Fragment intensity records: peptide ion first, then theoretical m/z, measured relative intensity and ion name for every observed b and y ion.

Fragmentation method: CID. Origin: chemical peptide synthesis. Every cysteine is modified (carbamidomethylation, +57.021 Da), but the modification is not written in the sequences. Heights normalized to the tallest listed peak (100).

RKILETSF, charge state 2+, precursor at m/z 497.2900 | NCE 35
166.086	58	y1
253.118	59	y2
285.203	11	b2
320.711	4	b5^2
354.166	22	y3
371.235	18	b6^2
398.287	27	b3
414.751	100	b7^2
419.239	15	y7^2
483.209	15	y4
511.371	34	b4
596.293	8	y5
640.414	98	b5
709.377	9	y6
741.462	63	b6
828.494	84	b7

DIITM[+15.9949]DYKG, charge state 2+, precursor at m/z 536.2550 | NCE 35
204.134	4	y2
229.118	23	b2
342.202	12	b3
365.657	3	y6^2
367.198	6	y3
422.199	26	y7^2
443.250	100	b4
478.742	4	y8^2
482.225	8	y4
498.739	35	b8^2
590.285	3	b5
629.260	8	y5
705.312	5	b6
730.308	52	y6
843.392	72	y7
868.376	23	b7

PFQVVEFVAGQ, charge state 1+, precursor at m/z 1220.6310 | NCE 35
373.187	7	b3
472.255	10	b4
521.272	1	y5
571.324	14	b5
650.314	2	y6
700.366	25	b6
749.383	3	y7
847.435	52	b7
848.451	4	y8
946.503	100	b8
976.510	3	y9
1017.540	99	b9
1074.562	64	b10

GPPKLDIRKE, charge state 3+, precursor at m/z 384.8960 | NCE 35
155.081	3	b2
273.174	100	y4^2
451.277	2	y7^2
499.803	73	y8^2
608.340	30	b6
773.452	1	y6

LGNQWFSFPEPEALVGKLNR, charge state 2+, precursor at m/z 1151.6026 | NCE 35
402.246	4	y3
413.214	3	b4
530.341	3	y4
548.827	1	y10^2
587.362	16	y5
599.294	7	b5
661.875	3	y12^2
686.431	10	y6
746.362	4	b6
778.925	1	y14^2
799.515	13	y7
833.394	4	b7
852.459	3	y15^2
870.552	15	y8
945.499	15	y16^2
980.462	9	b8
999.595	4	y9
1007.525	3	b18^2
1064.547	1	b19^2
1066.550	6	y18^2
1077.515	9	b9
1095.061	3	y19^2
1096.647	54	y10
1206.558	4	b10
1225.690	4	y11
1322.743	100	y12
1432.653	3	b12
1469.811	24	y13
1503.690	4	b13
1556.843	21	y14
1616.774	1	b14
1703.911	9	y15
1715.843	1	b15
1889.991	1	y16

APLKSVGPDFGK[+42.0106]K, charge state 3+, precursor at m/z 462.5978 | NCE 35
147.113	4	y1
169.097	5	b2
249.158	2	b5^2
261.158	7	y4^2
282.181	4	b3
298.692	5	b6^2
317.218	7	y2
318.671	4	y5^2
327.203	2	b7^2
367.198	45	y6^2
374.240	20	y3
375.729	7	b8^2
395.708	60	y7^2
410.276	7	b4
433.243	31	b9^2
445.243	25	y8^2
488.759	13	y9^2
497.308	5	b5
506.777	5	b10^2
521.308	25	y4
535.287	2	b11^2
552.806	16	y10^2
596.377	22	b6
609.348	100	y11^2
620.340	5	b12^2
636.335	25	y5
653.398	24	b7
657.874	24	y12^2
733.388	5	y6
790.409	7	y7
865.478	4	b9

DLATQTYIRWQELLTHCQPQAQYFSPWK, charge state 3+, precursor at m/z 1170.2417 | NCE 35
333.192	1	y2
401.203	1	b4
430.245	16	y3
517.277	13	y4
529.262	1	b5
624.822	3	b10^2
626.311	3	y10^2
630.309	2	b6
664.345	6	y5
690.341	2	y11^2
753.373	11	b12^2
770.356	2	y12^2
793.373	3	b7
809.915	6	b13^2
827.409	18	y6
838.886	28	y13^2
866.457	3	b14^2
889.409	15	y14^2
906.457	6	b8
916.981	4	b15^2
945.951	8	y15^2
955.467	13	y7
985.510	18	b16^2
1002.493	19	y16^2
1026.504	16	y8
1062.558	17	b9
1065.526	38	b17^2
1067.015	9	y17^2
1129.555	55	b18^2
1131.044	19	y18^2
1154.563	4	y9
1178.081	3	b19^2
1224.084	4	y19^2
1242.110	19	b20^2
1248.637	8	b10
1251.616	100	y10
1277.629	31	b21^2
1302.134	15	y20^2
1341.658	35	b22^2
1358.676	9	y21^2
1376.696	12	b11
1379.674	17	y11
1423.190	13	b23^2
1440.208	12	y22^2
1490.732	10	y23^2
1496.724	47	b24^2
1505.738	25	b12
1539.705	59	y12
1554.761	7	y24^2
1588.767	4	b26^2
1605.285	6	y25^2
1618.822	23	b13
1640.803	4	y26^2
1676.764	15	y13
1681.806	18	b27^2
1731.906	29	b14
1777.812	12	y14
1832.954	24	b15
1890.896	3	y15
1970.013	7	b16